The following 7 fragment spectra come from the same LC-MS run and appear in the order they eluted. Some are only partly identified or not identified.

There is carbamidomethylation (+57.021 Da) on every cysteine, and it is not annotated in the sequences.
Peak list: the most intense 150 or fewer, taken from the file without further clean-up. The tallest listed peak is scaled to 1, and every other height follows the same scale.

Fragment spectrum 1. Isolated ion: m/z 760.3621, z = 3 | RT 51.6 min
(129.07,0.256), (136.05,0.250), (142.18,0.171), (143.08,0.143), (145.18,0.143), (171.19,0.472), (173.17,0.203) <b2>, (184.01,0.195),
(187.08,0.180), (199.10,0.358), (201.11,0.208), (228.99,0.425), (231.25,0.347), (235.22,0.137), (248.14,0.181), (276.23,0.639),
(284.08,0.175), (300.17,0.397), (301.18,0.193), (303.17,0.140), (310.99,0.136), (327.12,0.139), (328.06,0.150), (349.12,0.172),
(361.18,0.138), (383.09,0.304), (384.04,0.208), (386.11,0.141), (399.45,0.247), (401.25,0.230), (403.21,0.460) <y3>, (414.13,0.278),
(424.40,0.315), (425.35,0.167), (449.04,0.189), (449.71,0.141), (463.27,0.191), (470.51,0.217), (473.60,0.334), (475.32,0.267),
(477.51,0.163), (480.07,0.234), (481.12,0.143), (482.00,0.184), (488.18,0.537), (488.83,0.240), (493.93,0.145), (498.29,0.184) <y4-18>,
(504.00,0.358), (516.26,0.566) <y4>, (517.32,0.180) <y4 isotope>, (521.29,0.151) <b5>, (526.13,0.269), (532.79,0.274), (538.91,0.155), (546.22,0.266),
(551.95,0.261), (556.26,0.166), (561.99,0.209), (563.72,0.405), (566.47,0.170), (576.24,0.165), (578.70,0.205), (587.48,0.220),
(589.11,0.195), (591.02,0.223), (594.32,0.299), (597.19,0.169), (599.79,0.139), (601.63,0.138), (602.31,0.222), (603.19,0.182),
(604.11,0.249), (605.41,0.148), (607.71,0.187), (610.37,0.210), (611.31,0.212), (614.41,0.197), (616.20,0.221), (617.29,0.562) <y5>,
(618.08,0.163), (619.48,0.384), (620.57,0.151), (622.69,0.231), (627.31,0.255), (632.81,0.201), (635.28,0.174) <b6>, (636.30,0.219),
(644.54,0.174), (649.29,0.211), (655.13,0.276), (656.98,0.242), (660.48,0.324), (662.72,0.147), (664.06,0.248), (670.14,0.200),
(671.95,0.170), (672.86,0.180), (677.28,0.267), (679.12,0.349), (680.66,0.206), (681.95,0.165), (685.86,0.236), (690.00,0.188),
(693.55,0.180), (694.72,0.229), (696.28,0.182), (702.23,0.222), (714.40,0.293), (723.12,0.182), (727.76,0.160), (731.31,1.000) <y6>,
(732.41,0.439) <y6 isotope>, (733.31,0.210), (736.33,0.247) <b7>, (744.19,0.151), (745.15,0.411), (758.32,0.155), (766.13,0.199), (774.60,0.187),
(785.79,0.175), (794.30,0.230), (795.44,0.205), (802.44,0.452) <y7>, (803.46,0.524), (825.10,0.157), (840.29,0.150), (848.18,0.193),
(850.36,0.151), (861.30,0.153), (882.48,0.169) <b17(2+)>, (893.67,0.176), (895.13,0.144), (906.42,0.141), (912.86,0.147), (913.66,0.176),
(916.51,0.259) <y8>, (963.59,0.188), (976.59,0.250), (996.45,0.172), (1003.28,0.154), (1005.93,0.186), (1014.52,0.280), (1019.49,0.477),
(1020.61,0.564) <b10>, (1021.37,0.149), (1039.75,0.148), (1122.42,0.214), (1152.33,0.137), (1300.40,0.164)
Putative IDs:
1) ATPHNNTINGNNN(deam)NANTINNR (very weak)
2) ATPHNNTINGNN(deam)NNANTINNR (very weak)
3) ATPHNNTINGN(deam)NNNANTINNR (very weak)
4) ATPHNNTIN(deam)GNNNNANTINNR (very weak)

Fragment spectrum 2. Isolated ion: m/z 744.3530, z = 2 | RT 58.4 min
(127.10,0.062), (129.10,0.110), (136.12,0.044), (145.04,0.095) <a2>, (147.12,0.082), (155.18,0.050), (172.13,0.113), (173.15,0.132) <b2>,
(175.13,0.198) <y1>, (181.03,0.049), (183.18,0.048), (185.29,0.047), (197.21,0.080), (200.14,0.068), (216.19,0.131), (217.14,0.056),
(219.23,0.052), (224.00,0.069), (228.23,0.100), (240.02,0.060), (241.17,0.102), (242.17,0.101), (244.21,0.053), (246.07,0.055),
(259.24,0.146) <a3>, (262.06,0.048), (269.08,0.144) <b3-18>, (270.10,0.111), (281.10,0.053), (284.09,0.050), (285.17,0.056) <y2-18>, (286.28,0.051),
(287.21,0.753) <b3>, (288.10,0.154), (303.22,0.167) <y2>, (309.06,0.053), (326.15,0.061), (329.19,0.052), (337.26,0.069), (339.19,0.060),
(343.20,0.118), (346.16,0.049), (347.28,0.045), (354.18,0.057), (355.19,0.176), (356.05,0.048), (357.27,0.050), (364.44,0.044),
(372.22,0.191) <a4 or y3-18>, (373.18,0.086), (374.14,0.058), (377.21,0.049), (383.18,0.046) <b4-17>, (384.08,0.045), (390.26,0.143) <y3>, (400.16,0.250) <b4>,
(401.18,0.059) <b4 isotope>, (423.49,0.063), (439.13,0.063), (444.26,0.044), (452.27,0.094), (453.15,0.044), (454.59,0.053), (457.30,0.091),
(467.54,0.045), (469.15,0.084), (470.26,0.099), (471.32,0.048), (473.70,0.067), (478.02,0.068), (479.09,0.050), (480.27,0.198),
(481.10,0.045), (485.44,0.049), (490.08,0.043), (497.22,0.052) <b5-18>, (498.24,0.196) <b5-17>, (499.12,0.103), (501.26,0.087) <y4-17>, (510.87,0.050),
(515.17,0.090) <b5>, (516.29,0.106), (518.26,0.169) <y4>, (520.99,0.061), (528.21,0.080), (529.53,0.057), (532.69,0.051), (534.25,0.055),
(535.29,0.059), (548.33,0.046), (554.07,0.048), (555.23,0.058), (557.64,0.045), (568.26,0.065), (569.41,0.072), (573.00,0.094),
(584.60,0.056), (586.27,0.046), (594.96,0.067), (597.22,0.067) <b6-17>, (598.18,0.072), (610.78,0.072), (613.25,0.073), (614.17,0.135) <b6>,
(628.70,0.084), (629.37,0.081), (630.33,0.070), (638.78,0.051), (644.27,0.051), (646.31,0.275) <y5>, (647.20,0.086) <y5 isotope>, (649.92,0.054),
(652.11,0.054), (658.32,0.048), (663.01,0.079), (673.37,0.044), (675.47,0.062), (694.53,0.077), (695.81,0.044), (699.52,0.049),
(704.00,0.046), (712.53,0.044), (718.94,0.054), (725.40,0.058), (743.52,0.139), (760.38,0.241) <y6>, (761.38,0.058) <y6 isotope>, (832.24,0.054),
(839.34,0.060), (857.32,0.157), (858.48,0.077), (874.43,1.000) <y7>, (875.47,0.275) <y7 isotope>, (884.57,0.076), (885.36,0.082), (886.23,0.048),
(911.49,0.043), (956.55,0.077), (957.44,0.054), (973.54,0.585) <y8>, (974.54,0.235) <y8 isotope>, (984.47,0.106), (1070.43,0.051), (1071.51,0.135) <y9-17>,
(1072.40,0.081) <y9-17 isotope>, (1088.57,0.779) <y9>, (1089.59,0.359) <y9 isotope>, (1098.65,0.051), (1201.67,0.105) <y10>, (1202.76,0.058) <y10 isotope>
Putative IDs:
1) N(deam)GNLDVNNQQSQR (strong)
2) NGN(deam)LDVNNQQSQR (very weak)
Backbone bonds with an ion: 11 of 12 | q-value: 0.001 | Residues whose order the peaks leave open: N1-G2

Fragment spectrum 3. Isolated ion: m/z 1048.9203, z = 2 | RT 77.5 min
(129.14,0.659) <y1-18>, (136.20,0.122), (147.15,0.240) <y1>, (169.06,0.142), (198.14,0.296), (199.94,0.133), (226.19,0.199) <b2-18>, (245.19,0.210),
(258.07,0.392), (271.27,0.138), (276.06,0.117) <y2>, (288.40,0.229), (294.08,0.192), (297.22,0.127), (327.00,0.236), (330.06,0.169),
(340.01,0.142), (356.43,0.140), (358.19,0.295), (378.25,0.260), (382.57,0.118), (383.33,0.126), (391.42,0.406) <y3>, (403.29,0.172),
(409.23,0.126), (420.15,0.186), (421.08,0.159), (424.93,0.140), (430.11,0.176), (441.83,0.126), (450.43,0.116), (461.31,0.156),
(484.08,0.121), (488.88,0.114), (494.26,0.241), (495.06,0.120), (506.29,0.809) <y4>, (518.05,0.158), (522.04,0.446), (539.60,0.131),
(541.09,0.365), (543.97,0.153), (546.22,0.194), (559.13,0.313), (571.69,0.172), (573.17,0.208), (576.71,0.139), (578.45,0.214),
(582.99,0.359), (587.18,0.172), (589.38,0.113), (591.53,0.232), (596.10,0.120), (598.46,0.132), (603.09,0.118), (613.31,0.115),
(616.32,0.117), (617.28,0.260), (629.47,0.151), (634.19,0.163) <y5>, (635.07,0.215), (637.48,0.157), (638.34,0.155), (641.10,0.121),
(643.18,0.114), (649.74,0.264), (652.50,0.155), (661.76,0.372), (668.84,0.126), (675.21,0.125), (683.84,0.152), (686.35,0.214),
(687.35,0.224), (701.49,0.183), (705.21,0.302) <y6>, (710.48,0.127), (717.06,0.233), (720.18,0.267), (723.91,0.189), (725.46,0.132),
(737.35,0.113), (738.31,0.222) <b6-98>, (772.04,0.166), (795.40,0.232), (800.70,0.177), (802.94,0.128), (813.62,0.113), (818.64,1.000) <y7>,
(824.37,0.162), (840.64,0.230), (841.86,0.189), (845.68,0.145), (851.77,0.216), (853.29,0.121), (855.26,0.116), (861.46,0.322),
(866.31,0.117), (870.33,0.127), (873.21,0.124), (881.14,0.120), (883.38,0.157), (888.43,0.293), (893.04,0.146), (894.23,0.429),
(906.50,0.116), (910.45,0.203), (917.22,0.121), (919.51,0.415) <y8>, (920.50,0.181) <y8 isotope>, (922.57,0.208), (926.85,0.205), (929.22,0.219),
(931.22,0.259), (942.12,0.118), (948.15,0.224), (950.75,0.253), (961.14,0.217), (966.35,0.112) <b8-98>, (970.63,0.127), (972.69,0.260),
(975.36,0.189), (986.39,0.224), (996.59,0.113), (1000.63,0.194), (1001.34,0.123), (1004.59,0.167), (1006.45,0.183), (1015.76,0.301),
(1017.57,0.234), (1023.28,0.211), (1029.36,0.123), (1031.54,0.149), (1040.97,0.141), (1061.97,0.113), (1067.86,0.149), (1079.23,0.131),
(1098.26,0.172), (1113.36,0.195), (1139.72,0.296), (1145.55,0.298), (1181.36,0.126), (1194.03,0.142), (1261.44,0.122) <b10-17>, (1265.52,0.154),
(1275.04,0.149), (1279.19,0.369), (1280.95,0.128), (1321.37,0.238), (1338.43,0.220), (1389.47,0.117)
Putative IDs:
1) KDT(ph)DS(ph)ENNITIAQDDEK as its M+1 isotope (strong)
Backbone bonds with an ion: 8 of 16 | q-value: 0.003 | Residues whose order the peaks leave open: K1-I9

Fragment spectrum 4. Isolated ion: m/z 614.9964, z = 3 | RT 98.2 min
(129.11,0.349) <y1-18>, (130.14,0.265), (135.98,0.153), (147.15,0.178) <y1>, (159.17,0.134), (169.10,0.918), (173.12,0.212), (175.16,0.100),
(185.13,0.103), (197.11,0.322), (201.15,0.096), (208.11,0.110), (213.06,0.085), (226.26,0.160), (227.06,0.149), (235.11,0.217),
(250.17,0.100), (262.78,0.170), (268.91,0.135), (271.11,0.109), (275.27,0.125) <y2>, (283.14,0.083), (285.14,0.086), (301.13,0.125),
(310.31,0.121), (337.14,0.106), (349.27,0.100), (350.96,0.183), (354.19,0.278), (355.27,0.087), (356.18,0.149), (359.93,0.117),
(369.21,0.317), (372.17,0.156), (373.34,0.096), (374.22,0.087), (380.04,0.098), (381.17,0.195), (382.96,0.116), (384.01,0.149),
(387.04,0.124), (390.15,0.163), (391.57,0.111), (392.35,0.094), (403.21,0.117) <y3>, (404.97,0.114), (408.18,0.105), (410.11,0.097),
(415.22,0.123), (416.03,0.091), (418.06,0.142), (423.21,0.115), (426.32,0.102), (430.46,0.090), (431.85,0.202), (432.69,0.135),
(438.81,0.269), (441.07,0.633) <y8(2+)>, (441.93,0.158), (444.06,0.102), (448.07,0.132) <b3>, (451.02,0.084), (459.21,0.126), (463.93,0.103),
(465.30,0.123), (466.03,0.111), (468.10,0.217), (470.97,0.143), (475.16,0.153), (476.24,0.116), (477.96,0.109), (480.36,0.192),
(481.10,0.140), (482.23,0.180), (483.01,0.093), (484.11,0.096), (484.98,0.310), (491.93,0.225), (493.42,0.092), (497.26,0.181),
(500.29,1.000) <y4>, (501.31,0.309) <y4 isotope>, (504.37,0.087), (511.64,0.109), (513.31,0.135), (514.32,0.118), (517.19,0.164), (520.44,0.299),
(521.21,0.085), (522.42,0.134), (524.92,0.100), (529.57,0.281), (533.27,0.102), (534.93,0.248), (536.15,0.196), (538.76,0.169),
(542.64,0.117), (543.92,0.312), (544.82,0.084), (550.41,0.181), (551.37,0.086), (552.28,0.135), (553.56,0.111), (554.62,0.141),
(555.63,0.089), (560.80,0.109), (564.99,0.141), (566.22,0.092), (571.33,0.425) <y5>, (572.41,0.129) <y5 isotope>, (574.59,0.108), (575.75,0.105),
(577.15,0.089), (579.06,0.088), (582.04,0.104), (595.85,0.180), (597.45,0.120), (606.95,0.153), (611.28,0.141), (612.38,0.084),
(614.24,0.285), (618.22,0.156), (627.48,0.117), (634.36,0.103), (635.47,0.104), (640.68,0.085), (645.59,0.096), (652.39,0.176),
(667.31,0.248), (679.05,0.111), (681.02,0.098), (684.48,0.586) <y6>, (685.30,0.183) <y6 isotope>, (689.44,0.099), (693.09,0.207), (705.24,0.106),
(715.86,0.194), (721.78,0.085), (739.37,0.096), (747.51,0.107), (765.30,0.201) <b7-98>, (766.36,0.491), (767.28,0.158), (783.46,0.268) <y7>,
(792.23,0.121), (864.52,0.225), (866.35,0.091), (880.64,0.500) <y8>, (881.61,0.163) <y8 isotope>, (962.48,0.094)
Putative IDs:
1) S(ph)IS(ph)SKSLVPVLAPQKK as its M+1 isotope (very weak)
2) S(ph)ISS(ph)KSLVPVLAPQKK as its M+1 isotope (very weak)
3) S(ph)ISSKS(ph)LVPVLAPQKK as its M+1 isotope (very weak)
4) SISS(ph)KS(ph)LVPVLAPQKK as its M+1 isotope (very weak)

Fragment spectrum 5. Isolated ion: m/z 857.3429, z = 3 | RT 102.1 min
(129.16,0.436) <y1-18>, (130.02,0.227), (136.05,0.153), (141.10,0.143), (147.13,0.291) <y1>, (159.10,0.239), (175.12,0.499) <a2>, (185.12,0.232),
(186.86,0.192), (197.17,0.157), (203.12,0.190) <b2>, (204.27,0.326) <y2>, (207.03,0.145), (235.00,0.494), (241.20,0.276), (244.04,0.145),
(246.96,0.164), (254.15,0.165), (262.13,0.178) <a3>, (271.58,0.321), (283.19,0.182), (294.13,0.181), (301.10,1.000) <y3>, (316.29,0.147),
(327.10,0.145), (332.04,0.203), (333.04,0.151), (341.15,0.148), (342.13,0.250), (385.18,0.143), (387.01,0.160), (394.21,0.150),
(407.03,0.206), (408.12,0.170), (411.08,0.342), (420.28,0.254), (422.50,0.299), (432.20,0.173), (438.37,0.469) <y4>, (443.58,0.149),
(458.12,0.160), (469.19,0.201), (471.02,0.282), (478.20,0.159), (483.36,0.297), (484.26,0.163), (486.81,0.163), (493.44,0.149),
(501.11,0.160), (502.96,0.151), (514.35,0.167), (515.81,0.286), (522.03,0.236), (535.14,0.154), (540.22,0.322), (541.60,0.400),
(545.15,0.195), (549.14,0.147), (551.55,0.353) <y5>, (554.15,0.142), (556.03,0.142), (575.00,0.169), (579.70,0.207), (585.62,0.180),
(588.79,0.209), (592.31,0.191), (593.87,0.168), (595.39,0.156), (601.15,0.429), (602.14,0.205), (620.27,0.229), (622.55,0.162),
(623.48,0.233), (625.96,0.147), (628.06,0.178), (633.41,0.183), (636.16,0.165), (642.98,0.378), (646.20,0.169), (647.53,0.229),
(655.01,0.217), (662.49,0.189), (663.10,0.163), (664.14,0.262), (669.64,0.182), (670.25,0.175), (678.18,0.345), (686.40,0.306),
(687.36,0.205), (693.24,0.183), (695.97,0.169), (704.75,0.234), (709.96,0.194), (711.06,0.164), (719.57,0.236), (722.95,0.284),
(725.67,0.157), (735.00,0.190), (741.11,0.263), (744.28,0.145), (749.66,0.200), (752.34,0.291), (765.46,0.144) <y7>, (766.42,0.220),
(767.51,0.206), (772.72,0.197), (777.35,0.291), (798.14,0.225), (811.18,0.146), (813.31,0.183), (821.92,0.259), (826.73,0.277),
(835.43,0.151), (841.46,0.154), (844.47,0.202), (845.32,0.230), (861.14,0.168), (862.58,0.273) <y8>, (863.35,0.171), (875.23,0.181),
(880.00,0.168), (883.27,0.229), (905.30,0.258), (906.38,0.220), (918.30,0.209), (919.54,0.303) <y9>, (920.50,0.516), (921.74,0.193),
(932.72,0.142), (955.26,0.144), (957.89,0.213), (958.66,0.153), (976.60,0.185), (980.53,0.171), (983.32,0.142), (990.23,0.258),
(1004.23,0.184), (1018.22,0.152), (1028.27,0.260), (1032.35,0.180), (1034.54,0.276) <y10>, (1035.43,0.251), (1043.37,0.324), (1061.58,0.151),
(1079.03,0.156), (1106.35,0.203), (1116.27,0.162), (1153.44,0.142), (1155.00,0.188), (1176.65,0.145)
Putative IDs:
1) DSSNS(ph)EDSEDEEMDGPTLLHPGK as its M+1 isotope (weak)
2) DSSNSEDS(ph)EDEEMDGPTLLHPGK as its M+1 isotope (very weak)
3) DSS(ph)NSEDSEDEEMDGPTLLHPGK as its M+1 isotope (very weak)

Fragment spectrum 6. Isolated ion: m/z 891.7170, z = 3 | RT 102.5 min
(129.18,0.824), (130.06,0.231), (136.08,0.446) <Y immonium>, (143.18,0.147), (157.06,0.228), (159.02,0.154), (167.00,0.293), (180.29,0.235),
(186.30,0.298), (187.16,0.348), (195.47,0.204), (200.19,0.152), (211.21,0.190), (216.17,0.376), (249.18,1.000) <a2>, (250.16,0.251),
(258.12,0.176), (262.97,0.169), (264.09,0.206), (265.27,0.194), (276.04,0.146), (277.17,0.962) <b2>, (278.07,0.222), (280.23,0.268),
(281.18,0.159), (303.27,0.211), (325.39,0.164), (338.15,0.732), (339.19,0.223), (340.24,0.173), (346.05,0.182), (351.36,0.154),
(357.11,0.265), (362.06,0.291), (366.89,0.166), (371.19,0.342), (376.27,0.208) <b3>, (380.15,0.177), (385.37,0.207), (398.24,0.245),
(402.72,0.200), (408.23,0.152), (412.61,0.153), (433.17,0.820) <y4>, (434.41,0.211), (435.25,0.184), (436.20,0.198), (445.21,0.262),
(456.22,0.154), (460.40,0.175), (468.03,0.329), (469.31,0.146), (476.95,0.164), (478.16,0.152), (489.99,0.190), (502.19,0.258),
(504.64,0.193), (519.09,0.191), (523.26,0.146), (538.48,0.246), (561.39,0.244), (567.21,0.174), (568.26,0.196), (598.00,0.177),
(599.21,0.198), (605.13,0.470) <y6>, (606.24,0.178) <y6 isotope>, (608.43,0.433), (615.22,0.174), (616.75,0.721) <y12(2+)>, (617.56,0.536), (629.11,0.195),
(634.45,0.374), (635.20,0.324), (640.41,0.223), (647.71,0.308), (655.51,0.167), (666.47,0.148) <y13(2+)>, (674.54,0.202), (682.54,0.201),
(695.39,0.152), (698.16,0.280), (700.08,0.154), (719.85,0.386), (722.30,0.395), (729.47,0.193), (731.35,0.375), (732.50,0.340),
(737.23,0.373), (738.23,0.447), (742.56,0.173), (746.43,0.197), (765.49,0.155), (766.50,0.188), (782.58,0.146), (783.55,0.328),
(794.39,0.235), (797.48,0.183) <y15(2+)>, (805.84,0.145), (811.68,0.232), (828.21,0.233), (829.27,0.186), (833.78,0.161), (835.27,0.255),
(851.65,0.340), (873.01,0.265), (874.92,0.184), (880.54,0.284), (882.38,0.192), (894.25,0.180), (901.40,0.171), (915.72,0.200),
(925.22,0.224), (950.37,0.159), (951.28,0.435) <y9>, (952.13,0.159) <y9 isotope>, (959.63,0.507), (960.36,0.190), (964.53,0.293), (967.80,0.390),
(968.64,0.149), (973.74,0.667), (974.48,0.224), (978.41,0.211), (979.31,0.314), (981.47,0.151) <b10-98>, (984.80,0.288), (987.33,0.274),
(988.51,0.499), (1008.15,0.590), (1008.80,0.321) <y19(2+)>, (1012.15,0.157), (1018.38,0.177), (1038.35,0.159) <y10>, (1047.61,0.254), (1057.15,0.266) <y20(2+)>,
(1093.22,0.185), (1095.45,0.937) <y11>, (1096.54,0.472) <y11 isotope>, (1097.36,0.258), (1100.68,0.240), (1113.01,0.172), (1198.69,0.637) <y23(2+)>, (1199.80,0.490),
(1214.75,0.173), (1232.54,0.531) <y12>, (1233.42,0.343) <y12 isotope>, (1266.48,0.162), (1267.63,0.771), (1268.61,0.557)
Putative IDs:
1) IYVSPPSPT(ph)GDFVHGSCADGDNGSR as its M+1 isotope (weak)
2) IYVSPPS(ph)PTGDFVHGSCADGDNGSR as its M+1 isotope (very weak)
3) IYVS(ph)PPSPTGDFVHGSCADGDNGSR as its M+1 isotope (very weak)

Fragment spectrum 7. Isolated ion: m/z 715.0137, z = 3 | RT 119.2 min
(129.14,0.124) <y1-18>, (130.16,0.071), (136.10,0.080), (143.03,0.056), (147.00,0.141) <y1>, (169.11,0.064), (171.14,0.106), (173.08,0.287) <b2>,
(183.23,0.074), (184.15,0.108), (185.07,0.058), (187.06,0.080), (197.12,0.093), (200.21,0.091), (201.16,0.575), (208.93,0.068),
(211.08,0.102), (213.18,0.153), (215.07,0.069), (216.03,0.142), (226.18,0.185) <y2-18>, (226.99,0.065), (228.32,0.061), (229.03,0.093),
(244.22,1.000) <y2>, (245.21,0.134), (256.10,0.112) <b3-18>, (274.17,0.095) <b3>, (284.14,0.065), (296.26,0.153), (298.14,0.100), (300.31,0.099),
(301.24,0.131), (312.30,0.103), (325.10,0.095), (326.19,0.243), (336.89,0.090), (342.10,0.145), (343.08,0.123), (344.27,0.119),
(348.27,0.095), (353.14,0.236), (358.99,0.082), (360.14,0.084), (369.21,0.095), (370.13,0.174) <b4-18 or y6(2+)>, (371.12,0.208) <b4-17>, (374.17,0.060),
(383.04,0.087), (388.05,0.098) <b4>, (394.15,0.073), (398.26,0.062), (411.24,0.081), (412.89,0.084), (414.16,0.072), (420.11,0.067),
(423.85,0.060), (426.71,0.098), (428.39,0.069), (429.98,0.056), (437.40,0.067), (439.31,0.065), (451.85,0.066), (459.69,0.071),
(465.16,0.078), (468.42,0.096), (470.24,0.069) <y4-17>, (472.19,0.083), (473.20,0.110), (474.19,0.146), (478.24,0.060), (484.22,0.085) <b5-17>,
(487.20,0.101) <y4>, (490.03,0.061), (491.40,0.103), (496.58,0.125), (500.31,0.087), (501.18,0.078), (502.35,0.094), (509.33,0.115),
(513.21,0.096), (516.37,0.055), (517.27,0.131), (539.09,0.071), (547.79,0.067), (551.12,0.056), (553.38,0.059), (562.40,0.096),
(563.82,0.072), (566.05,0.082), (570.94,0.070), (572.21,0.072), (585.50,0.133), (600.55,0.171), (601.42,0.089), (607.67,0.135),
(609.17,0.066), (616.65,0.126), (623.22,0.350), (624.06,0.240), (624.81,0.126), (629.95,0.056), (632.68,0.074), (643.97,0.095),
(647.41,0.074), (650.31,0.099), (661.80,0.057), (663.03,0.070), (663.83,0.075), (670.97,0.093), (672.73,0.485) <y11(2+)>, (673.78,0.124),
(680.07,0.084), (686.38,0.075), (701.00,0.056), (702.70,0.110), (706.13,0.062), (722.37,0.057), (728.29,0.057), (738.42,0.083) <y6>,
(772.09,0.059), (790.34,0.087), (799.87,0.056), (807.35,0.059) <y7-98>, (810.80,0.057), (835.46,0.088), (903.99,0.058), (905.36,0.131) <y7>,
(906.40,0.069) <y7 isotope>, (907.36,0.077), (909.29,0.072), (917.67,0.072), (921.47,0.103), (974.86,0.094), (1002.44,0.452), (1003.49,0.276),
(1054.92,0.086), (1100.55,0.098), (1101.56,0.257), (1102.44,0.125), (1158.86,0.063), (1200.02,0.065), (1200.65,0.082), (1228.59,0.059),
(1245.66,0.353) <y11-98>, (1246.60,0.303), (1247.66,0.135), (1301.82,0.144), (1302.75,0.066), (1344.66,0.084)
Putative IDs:
1) N(deam)GTNITVVPDIIS(ph)HNQDPK (strong)
Backbone bonds with an ion: 9 of 18 | Residues whose order the peaks leave open: N1-G2, I5-V8, P9-I12, H14-N15, Q16-D17

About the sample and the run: Derived from Saccharomyces cerevisiae. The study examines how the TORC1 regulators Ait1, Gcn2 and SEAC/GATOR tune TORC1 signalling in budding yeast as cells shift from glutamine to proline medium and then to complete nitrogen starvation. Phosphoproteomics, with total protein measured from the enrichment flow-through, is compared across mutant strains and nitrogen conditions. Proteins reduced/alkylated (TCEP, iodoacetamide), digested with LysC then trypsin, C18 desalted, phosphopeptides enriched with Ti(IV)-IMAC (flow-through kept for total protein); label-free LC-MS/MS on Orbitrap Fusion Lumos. The peptides result from digestion with trypsin. MS used: Orbitrap Fusion Lumos. Expect fragment mass errors of up to 0.5 m/z.